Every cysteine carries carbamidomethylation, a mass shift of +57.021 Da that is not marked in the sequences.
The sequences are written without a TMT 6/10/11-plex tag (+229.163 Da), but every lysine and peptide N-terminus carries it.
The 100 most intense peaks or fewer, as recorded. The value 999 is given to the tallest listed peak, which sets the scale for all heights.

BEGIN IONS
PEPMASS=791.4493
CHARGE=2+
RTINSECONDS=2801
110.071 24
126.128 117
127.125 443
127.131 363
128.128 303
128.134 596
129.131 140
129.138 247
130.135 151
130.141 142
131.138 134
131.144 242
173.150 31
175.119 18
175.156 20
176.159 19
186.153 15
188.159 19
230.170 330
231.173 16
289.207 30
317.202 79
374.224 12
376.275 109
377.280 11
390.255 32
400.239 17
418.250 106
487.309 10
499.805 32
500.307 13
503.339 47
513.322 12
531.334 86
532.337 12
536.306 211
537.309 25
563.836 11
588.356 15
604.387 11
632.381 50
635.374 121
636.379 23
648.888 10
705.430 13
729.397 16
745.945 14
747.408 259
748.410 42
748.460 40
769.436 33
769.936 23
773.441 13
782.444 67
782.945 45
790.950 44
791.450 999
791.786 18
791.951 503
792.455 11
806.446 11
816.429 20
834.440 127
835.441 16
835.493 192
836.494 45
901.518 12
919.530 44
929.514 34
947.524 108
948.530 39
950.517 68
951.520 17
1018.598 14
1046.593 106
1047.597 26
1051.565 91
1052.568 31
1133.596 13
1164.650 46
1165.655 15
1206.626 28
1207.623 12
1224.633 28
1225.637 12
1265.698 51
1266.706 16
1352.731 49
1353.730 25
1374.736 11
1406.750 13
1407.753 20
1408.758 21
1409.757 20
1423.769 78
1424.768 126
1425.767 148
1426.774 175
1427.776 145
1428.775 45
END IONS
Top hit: STLTDSLVCK
Match probability: 0.99
Modifications: only the fixed ones; Molecular formula: C62[13C]8H122N14[15N]2O22S; Precursor error: -0.6 ppm; Cleavages seen: 9 of 9; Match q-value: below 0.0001; Species: Mus musculus; Precursor neutral mass: 1580.884 Da; Order not shown by the fragments: none
Matched peaks: 126.128 = tag reporter, 127.125 = tag reporter, 127.131 = tag reporter, 128.128 = tag reporter, 128.134 = tag reporter, 129.131 = tag reporter, 129.138 = tag reporter, 130.135 = tag reporter, 130.141 = tag reporter, 131.138 = tag reporter, 131.144 = tag reporter, 230.170 = tag ion, 231.173 = tag ion M+1, 289.207 = a(1), 317.202 = b(1), 376.275 = y(1), 377.280 = y(1) M+1, 390.255 = a(2), 400.239 = b(2)-18, 418.250 = b(2), 503.339 = a(3), 513.322 = b(3)-18, 531.334 = b(3), 532.337 = b(3) M+1, 536.306 = y(2), 537.309 = y(2) M+1, 604.387 = a(4), 632.381 = b(4), 635.374 = y(3), 636.379 = y(3) M+1, 729.397 = b(5)-18, 747.408 = b(5), 748.410 = b(5) M+1, 748.460 = y(4), 782.444 = parent-18(2+), 782.945 = parent-18(2+) M+1, 791.450 = parent(2+), 791.951 = parent(2+) M+1, 792.455 = parent(2+) M+2, 806.446 = a(6), 816.429 = b(6)-18, 834.440 = b(6), 835.441 = b(6) M+1, 835.493 = y(5), 836.494 = y(5) M+1, 919.530 = a(7), 929.514 = b(7)-18, 947.524 = b(7), 948.530 = b(7) M+1, 950.517 = y(6), 951.520 = y(6) M+1, 1018.598 = a(8), 1046.593 = b(8), 1047.597 = b(8) M+1, 1051.565 = y(7), 1052.568 = y(7) M+1, 1164.650 = y(8), 1165.655 = y(8) M+1, 1206.626 = b(9), 1207.623 = b(9) M+1, 1265.698 = y(9), 1266.706 = y(9) M+1

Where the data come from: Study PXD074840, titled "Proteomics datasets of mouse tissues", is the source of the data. The sample was obtained from Mus musculus. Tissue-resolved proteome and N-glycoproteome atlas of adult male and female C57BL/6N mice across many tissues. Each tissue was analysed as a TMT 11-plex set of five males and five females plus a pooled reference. Recorded for this sample: strain: C57BL/6N; sex: male and female mixed in TMT set. Proteins were cut into peptides with trypsin. Peptides were fragmented with HCD and the spectra were recorded on Orbitrap Exploris 240.